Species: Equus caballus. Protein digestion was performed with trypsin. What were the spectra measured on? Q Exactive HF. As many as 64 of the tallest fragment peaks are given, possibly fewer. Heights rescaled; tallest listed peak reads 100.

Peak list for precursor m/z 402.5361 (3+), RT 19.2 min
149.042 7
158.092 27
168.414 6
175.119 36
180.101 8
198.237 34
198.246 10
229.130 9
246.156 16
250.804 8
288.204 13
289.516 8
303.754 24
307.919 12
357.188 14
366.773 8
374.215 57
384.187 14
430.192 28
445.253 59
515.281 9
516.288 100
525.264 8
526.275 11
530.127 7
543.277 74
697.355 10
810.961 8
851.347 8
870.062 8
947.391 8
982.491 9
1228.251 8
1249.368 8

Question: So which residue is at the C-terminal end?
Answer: Arginine (R)

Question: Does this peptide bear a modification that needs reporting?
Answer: Yes. To report: oxidation on M6.

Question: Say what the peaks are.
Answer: 175.119 [y1], 246.156 [y2], 374.215 [y3], 445.253 [y4], 516.288 [y5], 430.192 [b4], 543.277 [b5], 158.092 [y1-NH3], 229.130 [y2-NH3], 357.188 [y3-NH3], 525.264 [b5-H2O], 697.355 [b7-CH4SO], 515.281 [a5]

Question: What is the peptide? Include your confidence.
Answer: {"KEGDLM(ox)AAQAR": "almost certain"}